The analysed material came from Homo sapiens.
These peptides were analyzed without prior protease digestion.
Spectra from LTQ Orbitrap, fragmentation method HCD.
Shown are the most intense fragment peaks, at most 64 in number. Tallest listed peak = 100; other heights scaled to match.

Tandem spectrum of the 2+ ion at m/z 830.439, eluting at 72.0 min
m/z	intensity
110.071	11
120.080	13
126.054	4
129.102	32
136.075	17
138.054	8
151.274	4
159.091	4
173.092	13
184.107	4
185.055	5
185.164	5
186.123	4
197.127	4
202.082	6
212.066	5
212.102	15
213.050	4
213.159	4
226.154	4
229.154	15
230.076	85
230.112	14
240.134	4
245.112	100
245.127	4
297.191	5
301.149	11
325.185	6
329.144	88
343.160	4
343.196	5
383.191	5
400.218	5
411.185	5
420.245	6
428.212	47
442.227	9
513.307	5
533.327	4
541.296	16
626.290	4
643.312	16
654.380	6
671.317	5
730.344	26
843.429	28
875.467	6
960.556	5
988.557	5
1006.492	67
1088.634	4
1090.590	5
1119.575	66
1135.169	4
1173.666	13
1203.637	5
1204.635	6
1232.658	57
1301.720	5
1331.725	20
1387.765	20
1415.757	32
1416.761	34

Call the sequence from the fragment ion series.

A precursor at m/z 830.439 with charge 2+ means a neutral mass of 1658.863 Da.

Take water plus a proton (19.018) as the start and read the y series from the C-terminus:
y2 245.112: +226.094 = a gap (could be E + P, in either order)
y? 643.312: +398.200 = an unread stretch
y? 730.344: +87.032 = S
y? 843.429: +113.085 = L/I
y? 1006.492: +163.063 = Y
y? 1119.575: +113.083 = L/I
y? 1232.658: +113.083 = L/I
y? 1331.725: +99.067 = V
Going from the last y ion to the whole peptide (MH+): 328.15 = an unread stretch

b series, read from the N-terminus, starting from a proton (1.007):
b2 230.076: +229.069 = a gap (could be D + N, in either order)
b3 329.144: +99.068 = V
b4 428.212: +99.068 = V
b5 541.296: +113.084 = L/I
b6 654.380: +113.084 = L/I
b? 1173.666: +519.286 = an unread stretch
b? 1301.720: +128.054 = a gap (could be Q, or A + G, in either order)
b? 1415.757: +114.037 = N
What remains between the final b ion and the whole peptide (MH+, less water)? 226.10 = a gap (could be E + P, in either order)

The complement of y 643.312 lies 156.10 from b 1173.666: R

Together the steps give <229.069>VVLLYLSR<128.054>N<226.094>, with each open stretch written as its mass. Read L as L or I.

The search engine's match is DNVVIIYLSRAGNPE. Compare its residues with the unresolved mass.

The gap of 229.069 is DN, calculated 229.070.
The gap of 128.054 is AG, calculated 128.059.
The gap of 226.094 is PE, calculated 226.095.
Total: 1658.863 Da calculated, 1658.863 Da from the precursor.

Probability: 99%
Ion assignments:
y2: 245.112
y6: 643.312
y7: 730.344
y8: 843.429
y9: 1006.492
y10: 1119.575
y11: 1232.658
y12: 1331.725
b2: 230.076
b3: 329.144
b4: 428.212
b5: 541.296
b6: 654.380
b10: 1173.666
b12: 1301.720
b13: 1415.757
y6-NH3: 626.290
b2-H2O: 212.066
b2-NH3: 213.050
b4-NH3: 411.185
a2: 202.082
a3: 301.149
a4: 400.218
a13: 1387.765
int(NP-CO): 184.107
int(VI-CO): 185.164
int(NP): 212.102
int(VI): 213.159
immonium Y: 136.075
b13 isotope: 1416.761
Probably mixed in: GATLINEQWLLTTAK, charge 2, m/z 829.96; its peaks: b3 230.112, b4 343.196, y4 420.245, y5 533.327, y10 1203.637